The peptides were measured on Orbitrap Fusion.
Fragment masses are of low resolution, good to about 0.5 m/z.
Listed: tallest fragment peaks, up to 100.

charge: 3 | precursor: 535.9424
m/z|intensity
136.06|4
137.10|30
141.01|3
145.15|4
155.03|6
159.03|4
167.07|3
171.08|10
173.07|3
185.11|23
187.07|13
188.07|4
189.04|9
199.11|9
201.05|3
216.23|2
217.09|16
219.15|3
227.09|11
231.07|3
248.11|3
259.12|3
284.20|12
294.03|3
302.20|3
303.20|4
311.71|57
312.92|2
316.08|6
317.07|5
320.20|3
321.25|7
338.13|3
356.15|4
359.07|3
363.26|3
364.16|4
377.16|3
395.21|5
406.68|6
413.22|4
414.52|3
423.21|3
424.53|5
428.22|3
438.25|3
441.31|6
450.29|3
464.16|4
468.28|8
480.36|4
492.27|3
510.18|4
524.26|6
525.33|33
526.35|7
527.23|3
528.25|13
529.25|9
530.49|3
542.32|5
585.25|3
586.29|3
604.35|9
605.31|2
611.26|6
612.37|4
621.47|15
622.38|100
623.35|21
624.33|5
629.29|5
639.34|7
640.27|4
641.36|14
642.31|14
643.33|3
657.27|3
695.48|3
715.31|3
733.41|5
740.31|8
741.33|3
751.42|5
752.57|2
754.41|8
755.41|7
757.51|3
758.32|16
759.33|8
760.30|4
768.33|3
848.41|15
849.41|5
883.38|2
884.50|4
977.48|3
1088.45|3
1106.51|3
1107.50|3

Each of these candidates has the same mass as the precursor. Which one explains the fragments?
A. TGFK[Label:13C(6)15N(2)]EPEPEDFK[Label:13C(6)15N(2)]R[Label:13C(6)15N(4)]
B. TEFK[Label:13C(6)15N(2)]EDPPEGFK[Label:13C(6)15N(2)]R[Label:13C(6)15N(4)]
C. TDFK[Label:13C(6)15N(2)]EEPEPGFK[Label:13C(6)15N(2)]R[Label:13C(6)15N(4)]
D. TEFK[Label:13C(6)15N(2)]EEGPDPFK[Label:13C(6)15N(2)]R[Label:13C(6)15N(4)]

C, namely TDFK[Label:13C(6)15N(2)]EEPEPGFK[Label:13C(6)15N(2)]R[Label:13C(6)15N(4)].

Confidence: 0.99
Assignments:
y1 185.11
y2 321.25
y3 468.28
y4 525.33
y5 622.38
y5^2+ 311.71
y6 751.42
y7 848.41
y8 977.48
y9 1106.51
b2 217.09
b3 364.16
b5 629.29
b6 758.32
b7^2+ 428.22
y1-H2O 167.07
y3-H2O 450.29
y5-H2O 604.35
b2-H2O 199.11
b5-H2O 611.26
a2 189.04
y4 13C 526.35
y5 13C 623.35
y6 13C 752.57
b6 13C 759.33
y7 13C 849.41